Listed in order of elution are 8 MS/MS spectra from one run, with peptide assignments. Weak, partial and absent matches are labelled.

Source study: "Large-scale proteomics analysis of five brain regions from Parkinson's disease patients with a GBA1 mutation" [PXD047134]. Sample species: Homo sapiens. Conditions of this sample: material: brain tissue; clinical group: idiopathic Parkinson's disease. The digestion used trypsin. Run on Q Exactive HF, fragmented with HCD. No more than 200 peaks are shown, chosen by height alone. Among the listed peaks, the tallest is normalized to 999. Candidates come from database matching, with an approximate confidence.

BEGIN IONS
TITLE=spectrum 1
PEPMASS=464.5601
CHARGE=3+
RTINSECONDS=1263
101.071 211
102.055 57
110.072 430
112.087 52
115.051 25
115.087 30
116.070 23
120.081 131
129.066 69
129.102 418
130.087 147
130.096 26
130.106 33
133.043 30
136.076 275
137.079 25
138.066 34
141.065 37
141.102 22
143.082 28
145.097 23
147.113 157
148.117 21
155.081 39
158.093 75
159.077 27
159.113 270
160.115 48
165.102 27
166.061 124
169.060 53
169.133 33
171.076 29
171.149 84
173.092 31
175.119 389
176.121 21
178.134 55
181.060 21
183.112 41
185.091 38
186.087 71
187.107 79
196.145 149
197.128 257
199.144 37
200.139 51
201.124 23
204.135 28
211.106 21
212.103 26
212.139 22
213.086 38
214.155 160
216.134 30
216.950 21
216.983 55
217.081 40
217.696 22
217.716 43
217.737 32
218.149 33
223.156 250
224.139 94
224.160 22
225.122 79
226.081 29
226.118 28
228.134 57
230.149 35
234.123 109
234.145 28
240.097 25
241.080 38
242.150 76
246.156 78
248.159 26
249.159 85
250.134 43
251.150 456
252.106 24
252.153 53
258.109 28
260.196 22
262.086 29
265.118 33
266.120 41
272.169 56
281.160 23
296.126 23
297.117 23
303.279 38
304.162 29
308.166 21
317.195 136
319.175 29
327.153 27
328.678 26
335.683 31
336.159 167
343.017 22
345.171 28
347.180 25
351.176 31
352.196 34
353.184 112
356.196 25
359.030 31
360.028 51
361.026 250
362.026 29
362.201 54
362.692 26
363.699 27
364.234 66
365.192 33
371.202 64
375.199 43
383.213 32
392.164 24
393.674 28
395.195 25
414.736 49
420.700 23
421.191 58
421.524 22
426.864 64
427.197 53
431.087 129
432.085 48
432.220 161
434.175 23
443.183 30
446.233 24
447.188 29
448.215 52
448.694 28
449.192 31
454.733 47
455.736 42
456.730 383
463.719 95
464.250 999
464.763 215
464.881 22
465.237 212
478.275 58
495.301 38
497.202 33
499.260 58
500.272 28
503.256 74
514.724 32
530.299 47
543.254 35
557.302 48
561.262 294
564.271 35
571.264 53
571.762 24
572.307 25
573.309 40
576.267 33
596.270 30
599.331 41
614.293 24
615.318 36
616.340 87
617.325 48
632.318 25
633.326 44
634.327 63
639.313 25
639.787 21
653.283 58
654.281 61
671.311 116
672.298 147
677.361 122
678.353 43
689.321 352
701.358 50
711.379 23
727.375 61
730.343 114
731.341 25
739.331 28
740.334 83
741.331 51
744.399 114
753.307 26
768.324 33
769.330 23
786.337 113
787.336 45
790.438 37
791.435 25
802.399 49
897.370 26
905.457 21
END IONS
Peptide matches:
  LHLNQN[Deamidated]GDHNTK, 0.99
Chemical formula: C57H90N20O21 | Theoretical neutral mass: 1390.6589 Da | Bonds covered: 11 of 11
Annotation:
  251.150 b_2
  110.072 imm. H
  129.102 y_1-H2O
  223.156 a_2
  101.071 imm. Q
  336.159 y_6++
  147.113 y_1
  130.087 y_1-NH3
  671.311 y_6
  786.337 y_7
  364.234 b_3
  426.864 y_11+++
  654.281 y_6-NH3
  478.275 b_4
  499.260 y_4
  362.201 y_3
  252.153 b_2 isotope
  571.264 y_10++
  427.197 y_11+++ isotope
  787.336 y_7 isotope
  250.134 y_4++
  230.149 y_2-H2O
  130.106 y_1-H2O isotope
  365.192 int(HLN)
  768.324 y_7-H2O
  514.724 y_9++
  449.192 y_8-NH3++
  173.092 y_3-NH3++
  596.270 y_5-H2O
  448.694 y_8-H2O++
  393.674 y_7++
  327.153 y_6-H2O++
  248.159 y_2
  897.370 y_8-NH3
  571.762 y_10++ isotope
  614.293 y_5
  769.330 y_7-H2O isotope
  116.070 y_2-NH3++
  224.160 a_2 isotope
  148.117 y_1 isotope
  639.787 y_11++

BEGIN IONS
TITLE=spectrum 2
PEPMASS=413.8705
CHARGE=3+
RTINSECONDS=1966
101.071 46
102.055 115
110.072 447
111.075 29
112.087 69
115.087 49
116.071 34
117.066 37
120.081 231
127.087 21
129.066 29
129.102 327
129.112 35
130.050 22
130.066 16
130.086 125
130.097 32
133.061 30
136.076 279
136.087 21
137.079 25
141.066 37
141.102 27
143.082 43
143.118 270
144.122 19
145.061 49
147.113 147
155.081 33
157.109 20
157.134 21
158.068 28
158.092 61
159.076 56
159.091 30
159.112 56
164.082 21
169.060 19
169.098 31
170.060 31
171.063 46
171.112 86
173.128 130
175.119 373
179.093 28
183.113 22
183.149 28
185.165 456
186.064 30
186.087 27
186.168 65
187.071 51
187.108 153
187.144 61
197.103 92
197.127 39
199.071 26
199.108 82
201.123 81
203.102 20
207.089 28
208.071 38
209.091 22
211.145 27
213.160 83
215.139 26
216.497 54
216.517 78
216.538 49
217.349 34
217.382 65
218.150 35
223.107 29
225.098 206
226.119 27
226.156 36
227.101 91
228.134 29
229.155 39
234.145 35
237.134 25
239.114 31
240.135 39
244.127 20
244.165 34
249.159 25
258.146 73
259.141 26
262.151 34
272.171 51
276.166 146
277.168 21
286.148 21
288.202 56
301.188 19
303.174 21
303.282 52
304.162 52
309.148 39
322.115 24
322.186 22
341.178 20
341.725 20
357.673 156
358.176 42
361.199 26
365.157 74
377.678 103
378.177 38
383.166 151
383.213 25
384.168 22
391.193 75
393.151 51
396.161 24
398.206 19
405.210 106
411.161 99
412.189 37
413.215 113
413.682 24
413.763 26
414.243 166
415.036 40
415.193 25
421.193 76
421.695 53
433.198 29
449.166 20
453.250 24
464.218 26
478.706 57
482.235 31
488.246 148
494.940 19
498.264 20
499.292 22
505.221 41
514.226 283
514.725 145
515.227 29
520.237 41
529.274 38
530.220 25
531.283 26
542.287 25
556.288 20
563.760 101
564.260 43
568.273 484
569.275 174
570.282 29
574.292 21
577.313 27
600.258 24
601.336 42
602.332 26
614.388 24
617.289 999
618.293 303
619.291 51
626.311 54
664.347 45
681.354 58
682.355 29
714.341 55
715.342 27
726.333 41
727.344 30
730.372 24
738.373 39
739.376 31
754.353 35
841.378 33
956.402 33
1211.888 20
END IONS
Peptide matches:
  LVADSHPESER, 0.99
Chemical formula: C51H82N16O20 | Theoretical neutral mass: 1238.5891 Da | Bonds covered: 10 of 10
Annotation:
  617.289 y_5
  185.165 a_2
  110.072 imm. H
  175.119 y_1
  618.293 y_5 isotope
  514.226 y_9++
  514.725 y_9++ isotope
  102.055 imm. E
  377.678 y_6++
  563.760 y_10++
  411.161 int(ADSH)
  213.160 b_2
  421.193 y_7++
  391.193 y_3
  112.087 imm. R-NH3
  186.168 a_2 isotope
  158.092 y_1-NH3
  478.706 y_8++
  421.695 y_7++ isotope
  304.162 y_2
  619.291 y_5 2nd isotope
  564.260 y_10++ isotope
  505.221 y_9-H2O++
  520.237 y_4
  309.148 y_5++
  378.177 y_6++ isotope
  412.189 y_7-H2O++
  754.353 y_6
  129.112 imm. R
  841.378 y_7
  956.402 y_8
  515.227 y_9++ 2nd isotope
  111.075 imm. H isotope
  600.258 y_5-NH3
  286.148 y_2-H2O
  157.109 y_1-H2O

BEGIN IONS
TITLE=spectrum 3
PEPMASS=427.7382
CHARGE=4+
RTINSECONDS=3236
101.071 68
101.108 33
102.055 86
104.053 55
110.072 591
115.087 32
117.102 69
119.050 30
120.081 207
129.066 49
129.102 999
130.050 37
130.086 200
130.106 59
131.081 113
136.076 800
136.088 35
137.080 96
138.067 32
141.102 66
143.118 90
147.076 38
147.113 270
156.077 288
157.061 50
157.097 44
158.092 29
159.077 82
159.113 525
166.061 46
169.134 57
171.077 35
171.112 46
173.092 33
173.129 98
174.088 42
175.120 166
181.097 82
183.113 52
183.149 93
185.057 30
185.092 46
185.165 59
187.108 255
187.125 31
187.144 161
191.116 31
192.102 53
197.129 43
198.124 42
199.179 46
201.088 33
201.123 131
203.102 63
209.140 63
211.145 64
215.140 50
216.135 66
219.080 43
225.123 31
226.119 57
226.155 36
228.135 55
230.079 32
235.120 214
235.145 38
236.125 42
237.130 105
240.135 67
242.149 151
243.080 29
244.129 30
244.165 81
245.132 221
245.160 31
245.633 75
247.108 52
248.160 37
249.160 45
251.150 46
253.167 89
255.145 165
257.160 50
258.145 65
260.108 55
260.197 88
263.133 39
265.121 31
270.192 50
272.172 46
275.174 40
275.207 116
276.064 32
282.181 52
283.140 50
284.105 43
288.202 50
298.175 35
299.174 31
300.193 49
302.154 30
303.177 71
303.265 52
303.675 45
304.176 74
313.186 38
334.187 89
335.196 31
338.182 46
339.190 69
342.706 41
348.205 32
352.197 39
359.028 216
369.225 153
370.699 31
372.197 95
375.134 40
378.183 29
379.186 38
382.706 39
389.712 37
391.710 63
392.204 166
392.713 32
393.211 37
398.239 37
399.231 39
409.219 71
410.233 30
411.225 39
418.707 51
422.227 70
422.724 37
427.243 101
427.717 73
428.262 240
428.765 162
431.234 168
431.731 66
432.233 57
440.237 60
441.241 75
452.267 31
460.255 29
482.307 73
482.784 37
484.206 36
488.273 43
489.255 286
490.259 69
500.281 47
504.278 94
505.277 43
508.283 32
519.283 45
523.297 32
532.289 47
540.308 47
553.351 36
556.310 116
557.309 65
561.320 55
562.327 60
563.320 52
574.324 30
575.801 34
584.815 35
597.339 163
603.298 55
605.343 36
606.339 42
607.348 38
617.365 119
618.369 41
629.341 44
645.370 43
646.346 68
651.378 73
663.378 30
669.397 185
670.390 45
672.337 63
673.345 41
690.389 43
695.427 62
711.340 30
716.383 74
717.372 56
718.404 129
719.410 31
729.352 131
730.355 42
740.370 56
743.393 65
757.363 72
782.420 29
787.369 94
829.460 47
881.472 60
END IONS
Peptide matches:
  NSKPIHTTILNPHVH, 0.99
Chemical formula: C76H122N24O21 | Theoretical neutral mass: 1706.9216 Da | Bonds covered: 11 of 14
Annotation:
  110.072 imm. H
  156.077 y_1
  489.255 y_4
  245.132 y_4++
  431.234 b_8-H2O++
  392.204 y_3
  255.145 y_2
  334.187 int(PHV)
  245.633 y_4++ isotope
  716.383 y_6
  409.219 b_4-H2O
  339.190 b_6++
  490.259 y_4 isotope
  431.731 b_8-H2O++ isotope
  440.237 b_8++
  432.233 b_8-H2O++ 2nd isotope
  603.298 y_5
  829.460 y_7
  540.308 b_5
  174.088 a_2
  352.197 int(IHT)
  313.186 int(SKP)
  389.712 b_7++
  393.211 y_3 isotope
  584.815 y_10++
  101.108 imm. K
  138.067 y_1-H2O
  348.205 int(PIH)
  185.057 b_2-NH3
  663.378 int(PIHTTI)
  302.154 y_5++
  460.255 y_12+++

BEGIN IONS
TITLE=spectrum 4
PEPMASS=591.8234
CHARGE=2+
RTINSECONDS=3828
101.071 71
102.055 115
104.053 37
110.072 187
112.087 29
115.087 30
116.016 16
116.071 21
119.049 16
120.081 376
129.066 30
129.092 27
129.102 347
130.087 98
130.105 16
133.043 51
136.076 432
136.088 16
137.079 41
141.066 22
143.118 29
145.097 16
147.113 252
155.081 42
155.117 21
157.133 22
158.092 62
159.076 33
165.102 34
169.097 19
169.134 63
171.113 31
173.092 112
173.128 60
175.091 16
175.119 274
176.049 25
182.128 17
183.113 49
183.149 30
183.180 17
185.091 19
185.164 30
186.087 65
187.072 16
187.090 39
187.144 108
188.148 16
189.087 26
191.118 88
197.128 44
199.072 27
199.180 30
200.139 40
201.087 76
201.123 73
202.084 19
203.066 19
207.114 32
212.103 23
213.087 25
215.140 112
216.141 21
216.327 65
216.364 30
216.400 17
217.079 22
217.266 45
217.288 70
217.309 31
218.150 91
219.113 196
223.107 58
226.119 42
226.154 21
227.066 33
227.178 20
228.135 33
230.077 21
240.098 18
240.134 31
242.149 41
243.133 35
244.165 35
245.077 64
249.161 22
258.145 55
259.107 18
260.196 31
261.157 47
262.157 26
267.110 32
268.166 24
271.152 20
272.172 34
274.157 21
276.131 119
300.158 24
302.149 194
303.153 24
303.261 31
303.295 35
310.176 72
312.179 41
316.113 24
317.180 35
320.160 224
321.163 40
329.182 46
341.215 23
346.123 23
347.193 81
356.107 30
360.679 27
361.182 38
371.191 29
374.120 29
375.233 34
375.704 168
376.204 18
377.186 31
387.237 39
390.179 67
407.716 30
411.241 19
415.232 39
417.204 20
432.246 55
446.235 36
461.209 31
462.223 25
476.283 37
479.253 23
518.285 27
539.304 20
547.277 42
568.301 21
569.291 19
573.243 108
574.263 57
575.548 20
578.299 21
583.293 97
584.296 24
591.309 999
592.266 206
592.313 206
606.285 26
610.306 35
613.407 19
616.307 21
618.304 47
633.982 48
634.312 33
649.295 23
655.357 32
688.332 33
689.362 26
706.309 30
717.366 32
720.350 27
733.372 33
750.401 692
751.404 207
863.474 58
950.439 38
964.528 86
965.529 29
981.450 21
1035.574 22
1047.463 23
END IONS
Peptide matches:
  FATLPNQVHR, 0.99
Chemical formula: C53H83N17O14 | Theoretical neutral mass: 1181.6305 Da | Bonds covered: 7 of 9
Annotation:
  750.401 y_6
  120.081 imm. F
  175.119 y_1
  320.160 b_3
  751.404 y_6 isotope
  219.113 b_2
  302.149 b_3-H2O
  110.072 imm. H
  375.704 y_6++
  191.118 a_2
  964.528 y_8
  101.071 imm. Q
  158.092 y_1-NH3
  432.246 y_7++
  312.179 y_2
  321.163 b_3 isotope
  415.232 b_4-H2O
  733.372 y_6-NH3
  112.087 imm. R-NH3
  965.529 y_8 isotope
  518.285 y_9++
  303.153 b_3-H2O isotope
  1035.574 y_9
  539.304 y_4
  376.204 y_6++ isotope

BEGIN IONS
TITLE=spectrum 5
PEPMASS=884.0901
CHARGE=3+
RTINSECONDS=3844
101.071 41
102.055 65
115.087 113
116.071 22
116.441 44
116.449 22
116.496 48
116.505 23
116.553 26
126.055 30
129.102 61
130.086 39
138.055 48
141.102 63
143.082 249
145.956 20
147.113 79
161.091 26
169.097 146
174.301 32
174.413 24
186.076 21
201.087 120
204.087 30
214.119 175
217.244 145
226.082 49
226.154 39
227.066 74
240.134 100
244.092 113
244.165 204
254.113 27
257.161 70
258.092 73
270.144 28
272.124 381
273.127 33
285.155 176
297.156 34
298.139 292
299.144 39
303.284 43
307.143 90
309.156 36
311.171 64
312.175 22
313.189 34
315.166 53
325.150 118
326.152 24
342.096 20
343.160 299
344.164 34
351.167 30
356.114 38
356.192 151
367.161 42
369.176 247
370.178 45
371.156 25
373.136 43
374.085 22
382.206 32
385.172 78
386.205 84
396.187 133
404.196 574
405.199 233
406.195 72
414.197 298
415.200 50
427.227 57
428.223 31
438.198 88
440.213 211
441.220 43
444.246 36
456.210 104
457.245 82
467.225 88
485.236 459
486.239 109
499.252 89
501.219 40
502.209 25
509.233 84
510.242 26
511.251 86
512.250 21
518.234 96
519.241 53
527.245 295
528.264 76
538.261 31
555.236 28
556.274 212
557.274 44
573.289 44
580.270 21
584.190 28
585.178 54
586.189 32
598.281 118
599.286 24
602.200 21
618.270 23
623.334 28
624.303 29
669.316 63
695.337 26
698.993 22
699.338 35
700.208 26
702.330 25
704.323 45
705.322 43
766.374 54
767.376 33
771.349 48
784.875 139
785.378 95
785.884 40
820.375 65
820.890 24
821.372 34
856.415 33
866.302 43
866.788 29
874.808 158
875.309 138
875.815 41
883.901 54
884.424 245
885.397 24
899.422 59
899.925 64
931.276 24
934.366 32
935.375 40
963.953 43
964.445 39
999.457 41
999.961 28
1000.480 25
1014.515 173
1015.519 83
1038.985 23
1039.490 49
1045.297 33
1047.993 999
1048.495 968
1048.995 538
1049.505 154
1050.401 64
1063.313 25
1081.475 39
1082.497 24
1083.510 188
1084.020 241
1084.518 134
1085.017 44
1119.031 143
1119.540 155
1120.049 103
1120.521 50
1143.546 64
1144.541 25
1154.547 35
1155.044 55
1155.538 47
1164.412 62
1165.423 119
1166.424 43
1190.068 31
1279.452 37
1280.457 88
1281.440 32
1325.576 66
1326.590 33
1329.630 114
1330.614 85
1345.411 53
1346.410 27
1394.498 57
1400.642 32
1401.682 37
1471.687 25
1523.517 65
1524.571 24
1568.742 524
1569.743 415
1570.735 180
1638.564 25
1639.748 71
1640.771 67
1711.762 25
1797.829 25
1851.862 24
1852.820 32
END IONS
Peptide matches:
  AAEAAAAPAESAAPAAGEEPSKEEGE[Methyl]PK, 0.80
  AAEAAAAPAESAAPAAGEEPSKEE[Methyl]GEPK, 0.05
Same sequence; the site is what is uncertain.
Annotation for the first candidate:
  1047.993 y_21++
  1048.495 y_21++ isotope
  1048.995 y_21++ 2nd isotope
  1568.742 y_15
  485.236 b_6
  1569.743 y_15 isotope
  272.124 b_3
  343.160 b_4
  414.197 b_5
  527.245 int(PAESAA)
  298.139 int(PAE)
  143.082 b_2
  369.176 int(APAE)
  1084.020 y_22++ isotope
  556.274 b_7
  244.165 y_2
  1083.510 y_22++
  1570.735 y_15 2nd isotope
  285.155 int(AAAA)
  214.119 int(AAA)
  1014.515 y_9
  1119.540 y_23++ isotope
  1049.505 y_21++ 3rd isotope
  169.097 int(AP)
  1119.031 y_23++
  784.875 y_15++
  1084.518 y_22++ 2nd isotope
  396.187 b_5-H2O
  201.087 int(AE)
  325.150 b_4-H2O
  1329.630 y_12
  115.087 a_2
  486.239 b_6 isotope
  456.210 int(PAESA)
  1120.049 y_23++ 2nd isotope
  240.134 int(AAP)
  785.378 y_15++ isotope
  499.252 y_9-NH3++
  467.225 b_6-H2O
  386.205 a_5
  1015.519 y_9 isotope
  147.113 y_1
  385.172 int(PAES)
  102.055 imm. E
  1143.546 y_10
  311.171 int(AAAP)
  899.925 y_18++ isotope
  141.102 int(AP-CO)
  129.102 y_1-H2O
  899.422 y_18++
  1155.044 y_24++ isotope
  315.166 a_4
  415.200 b_5 isotope
  1039.490 b_23++
  1155.538 y_24++ 2nd isotope
  370.178 int(APAE) isotope
  1085.017 y_22++ 3rd isotope
  557.274 b_7 isotope
  573.289 y_5
  963.953 y_19++
  999.457 y_20++
  785.884 y_15++ 2nd isotope
  299.144 int(PAE) isotope
  130.086 y_1-NH3
  226.154 y_2-H2O
  444.246 y_4
  1154.547 y_24++
  344.164 b_4 isotope
  313.189 int(PSK)
  297.156 int(PAAG)
  273.127 b_3 isotope
  1400.642 y_13
  538.261 b_7-H2O
  1190.068 y_25++
  555.236 int(PAAGEE)
  999.961 y_20++ isotope
  254.113 b_3-H2O
  702.330 y_6
  1144.541 y_10 isotope
  1471.687 y_14
  1797.829 y_18
  326.152 b_4-H2O isotope
  1082.497 b_13
  1038.985 y_21-H2O++
  312.175 int(AAAP) isotope

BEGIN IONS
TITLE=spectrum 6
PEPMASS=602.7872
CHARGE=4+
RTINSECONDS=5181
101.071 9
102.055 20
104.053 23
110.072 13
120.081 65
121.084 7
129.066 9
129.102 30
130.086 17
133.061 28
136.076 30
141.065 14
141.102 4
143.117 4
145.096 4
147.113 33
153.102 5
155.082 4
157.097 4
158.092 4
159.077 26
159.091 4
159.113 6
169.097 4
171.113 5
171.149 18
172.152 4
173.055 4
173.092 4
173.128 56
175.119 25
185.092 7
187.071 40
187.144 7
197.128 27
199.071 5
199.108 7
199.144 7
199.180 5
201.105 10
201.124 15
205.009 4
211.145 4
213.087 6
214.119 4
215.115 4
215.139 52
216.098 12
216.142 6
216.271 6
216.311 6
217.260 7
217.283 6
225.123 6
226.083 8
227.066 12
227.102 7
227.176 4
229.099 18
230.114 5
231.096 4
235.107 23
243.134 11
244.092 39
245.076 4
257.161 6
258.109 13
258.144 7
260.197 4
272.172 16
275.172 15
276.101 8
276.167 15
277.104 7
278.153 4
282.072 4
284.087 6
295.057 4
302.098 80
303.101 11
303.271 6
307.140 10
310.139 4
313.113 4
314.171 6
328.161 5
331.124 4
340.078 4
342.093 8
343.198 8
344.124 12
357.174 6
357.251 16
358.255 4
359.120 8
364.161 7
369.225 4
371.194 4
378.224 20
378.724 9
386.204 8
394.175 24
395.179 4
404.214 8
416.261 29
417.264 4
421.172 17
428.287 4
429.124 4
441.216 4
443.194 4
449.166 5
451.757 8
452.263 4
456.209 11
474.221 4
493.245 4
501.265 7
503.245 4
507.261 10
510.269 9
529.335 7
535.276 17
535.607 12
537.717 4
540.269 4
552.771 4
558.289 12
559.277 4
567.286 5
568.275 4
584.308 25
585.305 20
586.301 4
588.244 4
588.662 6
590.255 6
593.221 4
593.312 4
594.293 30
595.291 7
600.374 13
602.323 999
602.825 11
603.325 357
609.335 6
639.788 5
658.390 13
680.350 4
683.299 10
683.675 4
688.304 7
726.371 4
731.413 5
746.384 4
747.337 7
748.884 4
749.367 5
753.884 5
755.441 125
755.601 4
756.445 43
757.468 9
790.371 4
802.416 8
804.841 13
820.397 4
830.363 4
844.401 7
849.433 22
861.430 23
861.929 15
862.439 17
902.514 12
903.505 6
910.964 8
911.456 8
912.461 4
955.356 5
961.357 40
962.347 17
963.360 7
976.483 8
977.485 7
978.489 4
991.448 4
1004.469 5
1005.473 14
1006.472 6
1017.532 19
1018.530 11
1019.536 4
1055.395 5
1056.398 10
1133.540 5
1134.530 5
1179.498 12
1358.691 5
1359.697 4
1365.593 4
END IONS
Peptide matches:
  DQDPMVPEHPKDESAMATAPIK via the M+1 peak, 0.90
Chemical formula: C102H163N27O36S2 | Theoretical neutral mass: 2406.1195 Da | Bonds covered: 13 of 21
Annotation:
  244.092 b_2
  147.113 y_1
  129.102 y_1-H2O
  861.430 y_16++
  104.053 imm. M
  102.055 imm. E
  130.086 y_1-NH3
  357.251 y_3
  861.929 y_16++ isotope
  110.072 imm. H
  600.374 y_6
  227.066 b_2-NH3
  216.098 a_2
  101.071 imm. Q
  342.093 b_3-NH3
  226.083 b_2-H2O
  359.120 b_3
  910.964 y_17++
  976.483 y_18++
  529.335 y_5
  731.413 y_7
  1358.691 y_13
  260.197 y_2
  331.124 a_3
  428.287 y_4
  683.675 y_19+++
  358.255 y_3 isotope
  1359.697 y_13 isotope

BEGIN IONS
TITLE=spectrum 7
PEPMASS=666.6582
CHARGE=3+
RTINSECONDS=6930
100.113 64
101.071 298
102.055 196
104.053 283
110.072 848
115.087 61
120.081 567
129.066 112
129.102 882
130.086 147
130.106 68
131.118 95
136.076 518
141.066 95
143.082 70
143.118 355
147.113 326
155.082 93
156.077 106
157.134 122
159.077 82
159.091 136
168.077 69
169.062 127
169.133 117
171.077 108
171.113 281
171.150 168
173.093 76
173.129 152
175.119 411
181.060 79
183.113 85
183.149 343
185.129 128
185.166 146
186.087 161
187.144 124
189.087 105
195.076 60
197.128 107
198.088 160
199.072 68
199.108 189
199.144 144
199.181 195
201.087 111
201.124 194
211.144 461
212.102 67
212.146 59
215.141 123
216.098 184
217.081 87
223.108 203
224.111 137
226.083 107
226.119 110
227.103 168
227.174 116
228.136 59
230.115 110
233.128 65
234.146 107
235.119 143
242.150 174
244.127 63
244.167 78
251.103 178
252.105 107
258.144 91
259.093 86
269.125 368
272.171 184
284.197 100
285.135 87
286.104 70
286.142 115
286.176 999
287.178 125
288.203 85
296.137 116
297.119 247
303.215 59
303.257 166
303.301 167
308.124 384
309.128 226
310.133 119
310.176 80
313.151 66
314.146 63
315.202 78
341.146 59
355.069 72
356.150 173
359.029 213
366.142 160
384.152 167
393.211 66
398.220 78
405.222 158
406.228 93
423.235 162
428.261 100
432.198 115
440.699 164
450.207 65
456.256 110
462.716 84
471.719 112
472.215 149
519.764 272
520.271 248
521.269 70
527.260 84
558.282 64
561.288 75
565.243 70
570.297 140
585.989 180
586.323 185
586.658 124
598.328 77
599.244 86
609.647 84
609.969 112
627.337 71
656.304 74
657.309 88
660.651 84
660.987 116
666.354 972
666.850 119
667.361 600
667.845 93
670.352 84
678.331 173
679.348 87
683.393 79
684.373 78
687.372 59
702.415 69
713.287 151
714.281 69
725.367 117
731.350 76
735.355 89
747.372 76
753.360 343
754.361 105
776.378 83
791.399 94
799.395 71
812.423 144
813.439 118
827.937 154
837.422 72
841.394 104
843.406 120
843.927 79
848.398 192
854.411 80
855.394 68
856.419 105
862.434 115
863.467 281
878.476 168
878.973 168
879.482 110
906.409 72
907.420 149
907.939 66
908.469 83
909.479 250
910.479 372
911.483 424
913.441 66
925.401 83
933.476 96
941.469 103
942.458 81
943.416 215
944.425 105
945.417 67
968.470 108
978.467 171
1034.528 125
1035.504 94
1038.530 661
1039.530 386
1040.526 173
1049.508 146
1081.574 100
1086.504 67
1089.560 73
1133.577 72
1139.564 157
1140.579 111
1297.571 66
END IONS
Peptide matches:
  QGGASQSDKTPEELFHPLG, 0.90
Chemical formula: C86H132N24O31 | Theoretical neutral mass: 1996.9490 Da | Bonds covered: 12 of 18
Annotation:
  286.176 y_3
  110.072 imm. H
  1038.530 y_9
  120.081 imm. F
  1039.530 y_9 isotope
  101.071 a_1
  171.113 y_2-H2O
  519.764 y_9++
  520.271 y_9++ isotope
  297.119 b_4-NH3
  943.416 b_10-NH3
  102.055 imm. E
  848.398 b_16-NH3++
  216.098 int(GAS)
  1040.526 y_9 2nd isotope
  384.152 b_5-NH3
  423.235 y_4
  186.087 b_2
  198.088 int(GAS-H2O)
  405.222 y_4-H2O
  1139.564 y_10
  713.287 b_8-H2O
  472.215 b_10-NH3++
  812.423 y_7
  570.297 y_5
  169.062 b_2-NH3
  287.178 y_3 isotope
  296.137 b_4-H2O
  660.987 prec-NH3+++
  471.719 b_10-H2O++
  226.083 b_3-NH3
  944.425 b_10-NH3 isotope
  841.394 b_9-H2O
  941.469 y_8
  406.228 y_4-H2O isotope
  735.355 y_13++
  599.244 b_7-NH3
  527.260 int(ELFH)
  660.651 prec-H2O+++
  683.393 y_6
  398.220 int(LFH)
  561.288 y_10-H2O++
  799.395 y_14++
  168.077 b_2-H2O
  1297.571 b_13-H2O
  314.146 b_4

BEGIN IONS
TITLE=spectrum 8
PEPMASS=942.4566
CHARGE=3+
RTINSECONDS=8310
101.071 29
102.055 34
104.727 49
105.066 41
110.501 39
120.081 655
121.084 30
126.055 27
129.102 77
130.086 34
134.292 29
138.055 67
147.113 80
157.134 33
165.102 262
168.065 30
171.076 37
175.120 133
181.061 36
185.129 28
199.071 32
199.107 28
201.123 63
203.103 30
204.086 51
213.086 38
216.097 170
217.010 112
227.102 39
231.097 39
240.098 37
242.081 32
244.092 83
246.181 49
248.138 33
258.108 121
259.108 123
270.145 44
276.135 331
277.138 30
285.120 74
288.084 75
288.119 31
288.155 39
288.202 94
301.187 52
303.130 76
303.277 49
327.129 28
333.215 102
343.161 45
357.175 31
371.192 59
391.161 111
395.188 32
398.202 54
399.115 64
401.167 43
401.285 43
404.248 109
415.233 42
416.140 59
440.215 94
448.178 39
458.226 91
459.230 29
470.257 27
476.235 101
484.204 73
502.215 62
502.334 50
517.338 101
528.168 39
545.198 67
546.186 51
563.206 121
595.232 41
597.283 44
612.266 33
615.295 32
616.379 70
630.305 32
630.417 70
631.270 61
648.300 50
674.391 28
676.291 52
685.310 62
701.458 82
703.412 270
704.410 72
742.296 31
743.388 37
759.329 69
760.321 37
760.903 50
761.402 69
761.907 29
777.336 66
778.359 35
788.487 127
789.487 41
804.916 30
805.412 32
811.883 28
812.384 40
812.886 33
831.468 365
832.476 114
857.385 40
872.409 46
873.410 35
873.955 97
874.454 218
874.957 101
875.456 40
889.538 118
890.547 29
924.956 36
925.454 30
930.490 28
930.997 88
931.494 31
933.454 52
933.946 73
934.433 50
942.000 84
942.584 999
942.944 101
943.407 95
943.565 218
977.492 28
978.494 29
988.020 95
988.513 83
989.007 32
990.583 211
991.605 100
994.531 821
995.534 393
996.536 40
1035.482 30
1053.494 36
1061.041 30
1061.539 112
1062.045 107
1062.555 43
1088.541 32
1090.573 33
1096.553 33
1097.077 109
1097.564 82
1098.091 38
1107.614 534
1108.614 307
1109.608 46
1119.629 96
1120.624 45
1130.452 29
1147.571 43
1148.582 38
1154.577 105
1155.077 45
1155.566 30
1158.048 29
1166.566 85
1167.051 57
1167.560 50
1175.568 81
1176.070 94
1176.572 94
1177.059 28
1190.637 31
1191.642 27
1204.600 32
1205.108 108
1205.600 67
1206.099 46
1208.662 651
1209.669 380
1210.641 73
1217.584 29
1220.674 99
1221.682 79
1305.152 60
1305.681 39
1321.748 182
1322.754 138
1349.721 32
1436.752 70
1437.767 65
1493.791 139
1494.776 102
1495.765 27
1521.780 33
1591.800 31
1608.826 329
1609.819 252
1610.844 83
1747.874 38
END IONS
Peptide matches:
  TSSLSPGLNTSN[Deamidated]GDGSETETTSAILASVK, 0.65
  TSSLSPGLN[Deamidated]TSNGDGSETETTSAILASVK, 0.25
Annotation for the first candidate:
  990.583 y_10
  1493.791 y_15
  788.487 y_8
  258.108 b_3-H2O
  889.538 y_9
  404.248 y_4
  333.215 y_3
  476.235 b_5
  517.338 y_5
  1220.674 y_12
  1119.629 y_11
  1176.572 y_24++ 2nd isotope
  1176.070 y_24++ isotope
  458.226 b_5-H2O
  1166.566 y_24-H2O++
  701.458 y_7
  1175.568 y_24++
  147.113 y_1
  1221.682 y_12 isotope
  129.102 y_1-H2O
  303.130 int(NTS)
  288.084 int(N[Deamidated]GD)
  285.120 int(NTS-H2O)
  630.417 y_6
  1436.752 y_14
  1437.767 y_14 isotope
  371.192 b_4-H2O
  1167.051 y_24-NH3++
  934.433 y_19++
  1167.560 y_24-NH3++ isotope
  246.181 y_2
  1120.624 y_11 isotope
  270.145 int(SSL-H2O)
  789.487 y_8 isotope
  288.155 int(SSL)
  743.388 b_8
  171.076 b_2-H2O
  130.086 y_1-NH3
  102.055 imm. E
  1349.721 y_13
  630.305 b_7
  1217.584 b_13
  890.547 y_9 isotope
  459.230 b_5-H2O isotope